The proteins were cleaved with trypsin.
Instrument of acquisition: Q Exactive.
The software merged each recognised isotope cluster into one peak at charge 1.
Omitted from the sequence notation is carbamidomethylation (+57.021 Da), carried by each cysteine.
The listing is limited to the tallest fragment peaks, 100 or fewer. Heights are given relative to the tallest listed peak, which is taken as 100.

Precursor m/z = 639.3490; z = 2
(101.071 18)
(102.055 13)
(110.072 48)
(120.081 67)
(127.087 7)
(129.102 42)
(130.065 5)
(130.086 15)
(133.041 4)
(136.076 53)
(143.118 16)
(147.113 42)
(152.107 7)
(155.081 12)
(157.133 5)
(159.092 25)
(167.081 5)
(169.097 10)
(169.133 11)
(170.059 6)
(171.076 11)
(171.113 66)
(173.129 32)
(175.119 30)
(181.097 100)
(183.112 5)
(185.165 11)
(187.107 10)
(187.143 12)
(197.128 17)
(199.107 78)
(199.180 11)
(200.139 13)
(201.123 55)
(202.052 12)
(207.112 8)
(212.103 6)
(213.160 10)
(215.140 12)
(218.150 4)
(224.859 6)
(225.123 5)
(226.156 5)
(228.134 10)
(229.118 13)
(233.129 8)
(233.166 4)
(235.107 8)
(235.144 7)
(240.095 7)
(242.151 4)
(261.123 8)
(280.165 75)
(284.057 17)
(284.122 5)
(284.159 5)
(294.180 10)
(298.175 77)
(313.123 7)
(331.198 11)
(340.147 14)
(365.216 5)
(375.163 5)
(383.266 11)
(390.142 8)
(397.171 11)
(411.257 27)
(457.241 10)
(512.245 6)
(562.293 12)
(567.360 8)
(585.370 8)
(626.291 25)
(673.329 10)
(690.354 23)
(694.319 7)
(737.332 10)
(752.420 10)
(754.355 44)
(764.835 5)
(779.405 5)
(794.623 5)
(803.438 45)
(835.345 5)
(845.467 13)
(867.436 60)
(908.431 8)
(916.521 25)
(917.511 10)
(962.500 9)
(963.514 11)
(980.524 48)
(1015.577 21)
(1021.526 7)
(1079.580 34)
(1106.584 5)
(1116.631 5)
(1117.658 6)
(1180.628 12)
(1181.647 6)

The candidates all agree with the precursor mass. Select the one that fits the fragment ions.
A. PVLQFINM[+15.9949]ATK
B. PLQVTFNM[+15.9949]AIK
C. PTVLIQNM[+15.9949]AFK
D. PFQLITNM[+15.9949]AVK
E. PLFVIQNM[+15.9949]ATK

Best fit: C
Looking at matched b and y ions, we get 3 for A, 2 for B, 13 for C, 2 for D and 2 for E.

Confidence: 0.99
Assignments:
Imm-Q 101.07
Imm-F 120.08
y1-18 129.10
y1-17 130.09
y1 147.11
a2 171.11
int TV-28 173.13
b2-18 181.10
int TV-18 183.11
int VL-28 185.17
b2 199.11
int TV 201.12
int VL 213.16
int IQ 242.15
b3-18 280.17
y2 294.18
b3 298.18
y3 365.22
a4 383.27
int QNM[+15.9949] 390.14
b4 411.26
y4 512.25
y5-64 562.29
y5 626.29
y6-64 690.35
y6-17 737.33
y6 754.36
y7-64 803.44
y7 867.44
y8-64 916.52
y8 980.52
y9 1079.58
y10-64 1116.63
y10 1180.63